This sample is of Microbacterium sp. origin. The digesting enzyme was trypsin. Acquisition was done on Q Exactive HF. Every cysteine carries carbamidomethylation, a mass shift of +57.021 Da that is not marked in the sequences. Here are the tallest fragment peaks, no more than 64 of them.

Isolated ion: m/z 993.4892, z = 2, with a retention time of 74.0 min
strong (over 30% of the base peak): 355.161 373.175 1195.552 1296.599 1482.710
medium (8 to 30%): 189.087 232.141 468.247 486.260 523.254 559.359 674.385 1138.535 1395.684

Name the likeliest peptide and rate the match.
STTTISVTGDDAYDITLGR (0.99)

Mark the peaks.
232.141: y(2), 559.359: y(5), 674.385: y(6), 1138.535: y(10), 1195.552: y(11), 1296.599: y(12), 1395.684: y(13), 1482.710: y(14), 189.087: b(2), 373.175: b(4)-H2O, 486.260: b(5)-H2O

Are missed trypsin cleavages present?
None were missed.

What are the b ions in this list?
b2.

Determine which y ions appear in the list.
y2, y5, y6, y10, y11, y12, y13 and y14.